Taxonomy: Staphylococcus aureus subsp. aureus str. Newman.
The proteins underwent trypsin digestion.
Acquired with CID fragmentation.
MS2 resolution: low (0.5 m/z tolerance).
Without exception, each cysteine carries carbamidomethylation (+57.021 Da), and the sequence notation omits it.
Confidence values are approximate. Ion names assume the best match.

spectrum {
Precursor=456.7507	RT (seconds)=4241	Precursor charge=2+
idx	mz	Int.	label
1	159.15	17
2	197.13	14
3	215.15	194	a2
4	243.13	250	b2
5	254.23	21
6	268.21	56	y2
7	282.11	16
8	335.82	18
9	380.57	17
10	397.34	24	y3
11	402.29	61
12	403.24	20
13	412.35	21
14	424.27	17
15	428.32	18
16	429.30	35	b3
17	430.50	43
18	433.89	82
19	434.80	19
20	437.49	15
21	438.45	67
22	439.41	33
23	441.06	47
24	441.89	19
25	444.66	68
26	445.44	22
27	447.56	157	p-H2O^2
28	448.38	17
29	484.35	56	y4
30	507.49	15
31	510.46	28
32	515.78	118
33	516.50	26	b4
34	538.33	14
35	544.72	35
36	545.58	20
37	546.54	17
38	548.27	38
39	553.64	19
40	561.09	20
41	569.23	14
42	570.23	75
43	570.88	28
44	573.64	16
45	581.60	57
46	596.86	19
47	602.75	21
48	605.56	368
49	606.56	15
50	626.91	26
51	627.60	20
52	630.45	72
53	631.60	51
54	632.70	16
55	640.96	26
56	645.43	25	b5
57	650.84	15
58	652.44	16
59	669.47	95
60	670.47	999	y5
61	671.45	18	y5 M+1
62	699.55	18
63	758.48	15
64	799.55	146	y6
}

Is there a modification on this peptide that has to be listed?
Yes, a heavy SILAC label on K7.

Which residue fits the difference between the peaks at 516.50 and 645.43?
The two peaks differ by 128.93; this matches glutamate (E), residue mass 129.04.

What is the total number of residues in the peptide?
Peptide length = 7 residues.

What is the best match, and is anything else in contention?
IEWSEIK[+8.0142] - secure, 99%

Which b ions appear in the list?
b2, b3, b4 and b5.

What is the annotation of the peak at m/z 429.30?
m/z 429.30 = b3; the first 3 residues (IEW), charge 1+.

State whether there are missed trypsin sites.
No missed cleavages.